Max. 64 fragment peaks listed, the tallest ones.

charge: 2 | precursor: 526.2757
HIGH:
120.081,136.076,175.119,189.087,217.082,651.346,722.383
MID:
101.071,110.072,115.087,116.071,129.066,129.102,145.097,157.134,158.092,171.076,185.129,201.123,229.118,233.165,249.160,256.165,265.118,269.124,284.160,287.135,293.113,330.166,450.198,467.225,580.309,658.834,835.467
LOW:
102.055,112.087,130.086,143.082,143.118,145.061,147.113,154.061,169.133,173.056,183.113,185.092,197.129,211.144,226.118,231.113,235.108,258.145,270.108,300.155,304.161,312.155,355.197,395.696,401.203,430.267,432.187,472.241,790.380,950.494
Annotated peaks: 102.055 Imm-E; 112.087 Imm-R-17; 115.087 int. AA-28; 136.076 Imm-Y; 143.082 int. AA; 157.134 int. LA-28; 158.092 y1-17; 175.119 y1; 185.129 int. LA; 189.087 a2; 201.123 int. DL-28; 217.082 b2; 229.118 int. DL; 256.165 int. LAA; 265.118 int. YE-28; 287.135 y2-17; 293.113 int. YE; 300.155 int. DLA; 304.161 y2; 312.155 b3-18; 330.166 b3; 401.203 b4; 450.198 y3-17; 467.225 y3; 472.241 b5; 580.309 y4; 651.346 y5; 722.383 y6; 835.467 y7; 950.494 y8
Top hit: TDLAAIYER
Match confidence: 0.99
Modified residues: none; Molecular formula: C46H74N12O16; Calculated mass: 1050.5346 Da; Mass error: +2.2 ppm; Matched intensity: 66%; Bonds covered: 8 of 8; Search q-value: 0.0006; Source protein: Vacuolar proton pump subunit B (Bma-vha-12, A0A0K0IZ72); Protein positions: 312-320; Organism: Brugia malayi; Neutral mass: 1050.537 Da

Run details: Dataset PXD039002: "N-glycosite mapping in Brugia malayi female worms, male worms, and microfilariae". Species sampled: Brugia malayi. Sample conditions: material: microfilariae; time: microfilariae; treatment: PNGase F deglycosylation in 18O water; extract: total tryptic peptides (no enrichment). Proteolytic enzyme: trypsin. Spectra from Q Exactive, fragmentation method HCD.